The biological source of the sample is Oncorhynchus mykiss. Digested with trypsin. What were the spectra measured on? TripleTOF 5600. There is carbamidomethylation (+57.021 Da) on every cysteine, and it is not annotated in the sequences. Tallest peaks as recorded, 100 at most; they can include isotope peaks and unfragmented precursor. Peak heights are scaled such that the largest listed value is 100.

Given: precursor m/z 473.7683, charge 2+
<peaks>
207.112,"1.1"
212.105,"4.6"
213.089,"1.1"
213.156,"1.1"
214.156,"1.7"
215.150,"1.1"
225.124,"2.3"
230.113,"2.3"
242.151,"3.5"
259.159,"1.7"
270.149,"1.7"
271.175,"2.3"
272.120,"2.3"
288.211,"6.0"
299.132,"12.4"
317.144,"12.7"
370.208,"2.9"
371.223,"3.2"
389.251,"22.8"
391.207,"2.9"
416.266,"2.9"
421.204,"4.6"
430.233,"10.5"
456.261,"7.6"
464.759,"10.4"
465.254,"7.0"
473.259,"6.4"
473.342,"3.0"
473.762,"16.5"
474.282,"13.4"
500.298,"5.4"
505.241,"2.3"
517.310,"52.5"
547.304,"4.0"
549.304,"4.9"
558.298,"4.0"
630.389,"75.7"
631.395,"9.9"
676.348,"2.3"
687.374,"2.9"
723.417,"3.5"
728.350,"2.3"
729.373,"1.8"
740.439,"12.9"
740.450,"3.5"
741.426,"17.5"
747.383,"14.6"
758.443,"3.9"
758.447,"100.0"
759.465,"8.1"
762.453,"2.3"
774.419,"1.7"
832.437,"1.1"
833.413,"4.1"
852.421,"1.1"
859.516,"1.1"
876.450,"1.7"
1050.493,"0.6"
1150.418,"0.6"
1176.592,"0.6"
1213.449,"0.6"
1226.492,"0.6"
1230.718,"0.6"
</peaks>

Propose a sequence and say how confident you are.
STQLQTIR
P(correct): 99%

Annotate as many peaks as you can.
389.25,y3
517.31,y4
259.16,y4^2+
630.39,y5
758.45,y6
859.52,y7
317.14,b3
430.23,b4
558.30,b5
271.18,y2-17
740.44,y6-18
741.43,y6-17
371.22,y6-17^2+
299.13,b3-18
464.76,parent-18^2+
465.25,parent-17^2+
212.11,int(TQ-18)
214.16,int(QL-28)
230.11,int(TQ)
242.15,int(QL)
370.21,int(QLQ)
631.40,y5 iso1